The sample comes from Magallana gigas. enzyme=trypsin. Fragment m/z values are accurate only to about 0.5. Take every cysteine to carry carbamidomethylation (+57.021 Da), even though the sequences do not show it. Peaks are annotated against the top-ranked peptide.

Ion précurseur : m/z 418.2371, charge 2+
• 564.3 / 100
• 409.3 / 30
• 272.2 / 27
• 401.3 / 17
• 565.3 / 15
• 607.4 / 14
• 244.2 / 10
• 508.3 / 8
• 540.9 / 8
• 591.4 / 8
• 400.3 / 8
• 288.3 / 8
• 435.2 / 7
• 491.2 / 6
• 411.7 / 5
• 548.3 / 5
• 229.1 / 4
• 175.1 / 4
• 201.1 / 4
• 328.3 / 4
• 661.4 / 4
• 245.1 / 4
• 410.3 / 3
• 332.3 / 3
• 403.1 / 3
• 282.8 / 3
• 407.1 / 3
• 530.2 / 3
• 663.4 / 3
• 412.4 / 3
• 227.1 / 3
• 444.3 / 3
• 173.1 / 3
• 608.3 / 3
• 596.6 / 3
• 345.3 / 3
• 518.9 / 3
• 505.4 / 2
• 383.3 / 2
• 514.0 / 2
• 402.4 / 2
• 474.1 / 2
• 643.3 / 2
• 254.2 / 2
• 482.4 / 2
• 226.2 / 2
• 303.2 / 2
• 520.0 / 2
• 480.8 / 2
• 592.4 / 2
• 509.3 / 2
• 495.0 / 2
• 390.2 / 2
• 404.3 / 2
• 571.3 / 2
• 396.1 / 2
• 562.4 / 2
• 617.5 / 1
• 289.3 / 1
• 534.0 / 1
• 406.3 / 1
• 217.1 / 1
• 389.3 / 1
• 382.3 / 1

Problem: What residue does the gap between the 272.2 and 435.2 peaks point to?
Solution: The difference is 163.0, which corresponds to tyrosine (Y), residue mass 163.1.

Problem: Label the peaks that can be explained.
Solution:
y1 +R 175.1
y2 +I 288.3
y3 +L 401.3
y4 +Y 564.3
y5 +V 663.4
b2 +DG 173.1
b3 +V 272.2
b4 +Y 435.2
b5 +L 548.3
b6 +I 661.4
y3-H2O 383.3
b3-H2O 254.2
b5-H2O 530.2
b6-H2O 643.3
a3 244.2
prec-H2O++ 409.3
y3 M+1 402.4
y4 M+1 565.3

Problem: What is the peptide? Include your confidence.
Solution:
#1 DGVYLIR: fairly confident
#2 DIVYGLR: doubtful

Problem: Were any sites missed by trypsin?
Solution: None were missed.

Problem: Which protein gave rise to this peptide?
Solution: Caffeoyl-CoA O-methyltransferase (A0A8W8I2Y3), residues 263 to 269; it is shared, with other genes numbering 11.